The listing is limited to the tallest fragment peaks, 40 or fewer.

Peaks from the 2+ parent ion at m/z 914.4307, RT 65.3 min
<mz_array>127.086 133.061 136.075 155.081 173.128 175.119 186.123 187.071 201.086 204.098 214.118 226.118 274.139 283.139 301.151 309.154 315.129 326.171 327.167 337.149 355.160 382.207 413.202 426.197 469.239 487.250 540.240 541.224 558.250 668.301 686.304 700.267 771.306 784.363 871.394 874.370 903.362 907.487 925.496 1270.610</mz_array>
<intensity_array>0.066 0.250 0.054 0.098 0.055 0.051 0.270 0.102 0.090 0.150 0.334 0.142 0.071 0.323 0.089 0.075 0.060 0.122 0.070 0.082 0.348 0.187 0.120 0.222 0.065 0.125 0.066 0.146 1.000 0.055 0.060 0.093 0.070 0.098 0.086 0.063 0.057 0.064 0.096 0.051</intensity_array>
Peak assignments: y1 at 133.061; y2 at 204.098; y6 at 558.250; y7 at 686.304; y9 at 903.362; b2 at 214.118; b3 at 301.151; b5 at 487.250; b9 at 925.496; b12 at 1270.610; y2-17 at 187.071; y3-18 at 315.129; y6-18 at 540.240; y6-17 at 541.224; y7-18 at 668.301; b3-18 at 283.139; b4-18 at 382.207; b5-18 at 469.239; b9-18 at 907.487; a2 at 186.123; int(PG-28) at 127.086; int(PG) at 155.081; int(AE) at 201.086; int(QP) at 226.118; int(SVS) at 274.139; int(PID) at 326.171; int(PGAE) at 355.160; int(SPID) at 413.202; int(PGAEA) at 426.197
First choice: NVSVSPIDIGC[+57.0215]QPGAEAN
P(correct): 90%
Monoisotopic mass: 1826.8469 Da
Error: -0.0 ppm
Matched intensity: 86%
Cleavages seen: 8 of 17
Protein: Keratin, type I cuticular Ha8 (KRT38, O76015)
Position in protein: 22-39
Termini: one end was not made by the enzyme
Order taken from the database: N1-V2, V4-S5, P6-I9, G10-C11, P13-E16

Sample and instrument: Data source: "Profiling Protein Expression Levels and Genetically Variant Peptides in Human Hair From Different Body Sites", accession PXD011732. organism=Homo sapiens. Cleaved with trypsin. Acquired on Q Exactive with HCD.